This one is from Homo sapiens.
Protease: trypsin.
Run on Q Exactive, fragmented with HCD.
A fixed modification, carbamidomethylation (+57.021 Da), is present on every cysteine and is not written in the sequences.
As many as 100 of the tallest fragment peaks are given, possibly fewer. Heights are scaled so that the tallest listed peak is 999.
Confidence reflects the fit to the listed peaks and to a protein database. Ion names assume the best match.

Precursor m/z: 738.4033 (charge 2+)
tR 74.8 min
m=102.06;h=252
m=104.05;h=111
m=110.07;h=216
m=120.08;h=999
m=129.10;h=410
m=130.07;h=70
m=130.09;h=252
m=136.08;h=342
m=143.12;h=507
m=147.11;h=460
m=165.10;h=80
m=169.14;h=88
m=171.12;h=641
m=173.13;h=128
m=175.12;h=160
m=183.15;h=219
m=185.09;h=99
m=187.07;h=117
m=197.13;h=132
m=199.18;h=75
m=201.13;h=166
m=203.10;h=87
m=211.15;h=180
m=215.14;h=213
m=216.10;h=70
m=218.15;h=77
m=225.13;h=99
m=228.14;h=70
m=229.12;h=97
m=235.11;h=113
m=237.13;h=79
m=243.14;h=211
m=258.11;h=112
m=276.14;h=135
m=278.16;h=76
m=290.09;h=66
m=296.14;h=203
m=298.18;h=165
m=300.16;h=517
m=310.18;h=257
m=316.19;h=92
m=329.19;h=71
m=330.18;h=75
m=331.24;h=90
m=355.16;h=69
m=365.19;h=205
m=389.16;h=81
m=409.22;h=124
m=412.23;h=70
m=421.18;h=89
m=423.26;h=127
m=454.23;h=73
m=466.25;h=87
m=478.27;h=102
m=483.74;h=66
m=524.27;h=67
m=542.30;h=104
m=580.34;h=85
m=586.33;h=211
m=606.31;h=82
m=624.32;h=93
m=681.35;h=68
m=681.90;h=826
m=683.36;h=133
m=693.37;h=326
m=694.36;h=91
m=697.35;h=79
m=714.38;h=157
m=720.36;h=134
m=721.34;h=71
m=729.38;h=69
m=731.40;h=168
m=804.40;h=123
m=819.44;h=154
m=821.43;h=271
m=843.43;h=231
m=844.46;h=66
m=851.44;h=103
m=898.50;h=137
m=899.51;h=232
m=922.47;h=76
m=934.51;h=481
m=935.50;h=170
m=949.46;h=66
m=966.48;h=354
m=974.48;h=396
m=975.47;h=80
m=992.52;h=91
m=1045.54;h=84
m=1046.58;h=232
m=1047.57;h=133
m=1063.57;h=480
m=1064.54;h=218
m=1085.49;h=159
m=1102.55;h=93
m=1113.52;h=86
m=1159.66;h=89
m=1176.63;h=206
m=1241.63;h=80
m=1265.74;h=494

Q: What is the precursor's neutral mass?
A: Neutral mass: 1474.792 Da; formula: (m/z − 1.00728) × 2.

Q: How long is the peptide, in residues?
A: The peptide is 13 residues long.

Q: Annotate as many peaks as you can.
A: 102.06 = immonium E, 104.05 = immonium M, 129.10 = y1-H2O+, 130.09 = y1-NH3+, 143.12 = a2+, 147.11 = y1+, 171.12 = b2+, 278.16 = y2+, 300.16 = b3+, 329.19 = int(LQS), 365.19 = y3+, 478.27 = y4+, 524.27 = b5-H2O+, 542.30 = b5+, 693.37 = y6+, 729.38 = prec-H2O++, 804.40 = y7-NH3+, 821.43 = y7+, 934.51 = y8+, 1045.54 = y9-H2O+, 1063.57 = y9+, 1176.63 = y10+

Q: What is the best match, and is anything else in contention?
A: GLEIELQSQLSMK (prob. 99%)

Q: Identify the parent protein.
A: Keratin, type I cytoskeletal 16 (KRT16, P08779), residues 342 to 354 (other genes whose proteins hold it: 2).

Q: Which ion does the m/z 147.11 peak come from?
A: Ion: y1+. m/z: 147.11. Corresponds to the last residue (K), charge 1+.

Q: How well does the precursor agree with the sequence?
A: Expected m/z 738.3923; deviation +14.8 ppm.

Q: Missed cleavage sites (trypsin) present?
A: None present.